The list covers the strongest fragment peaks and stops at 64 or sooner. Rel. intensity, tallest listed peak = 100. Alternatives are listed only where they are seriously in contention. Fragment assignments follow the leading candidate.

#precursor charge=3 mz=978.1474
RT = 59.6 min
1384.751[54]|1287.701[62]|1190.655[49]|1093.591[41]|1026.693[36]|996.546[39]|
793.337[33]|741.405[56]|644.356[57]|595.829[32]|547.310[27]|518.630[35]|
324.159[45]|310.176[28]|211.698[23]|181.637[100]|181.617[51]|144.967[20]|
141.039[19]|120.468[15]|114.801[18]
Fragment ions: 1287.701 (y12), 644.356 (y12++), 741.405 (y14++), 1384.751 (y13), 1190.655 (y11), 1093.591 (y10), 996.546 (y9), 595.829 (y11++), 547.310 (y10++)
Call: ASSSNPPEPESSSPPPPPPPPQPLASQQK, 0.60; other, 0.40
Precursor neutral mass: 2931.420 Da

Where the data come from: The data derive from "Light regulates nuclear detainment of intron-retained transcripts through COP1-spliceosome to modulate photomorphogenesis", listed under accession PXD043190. The origin of the sample is Arabidopsis thaliana. Immunoprecipitation of tagged DCS proteins, on-bead Lys-C/trypsin digestion, StageTip cleanup; Easy-nLC 1200 with a 35 cm C18 column, 75 min gradient; Orbitrap Eclipse DDA with HCD fragmentation and ion-trap MS2. Proteins were proteolysed with trypsin. Ions fragmented via HCD.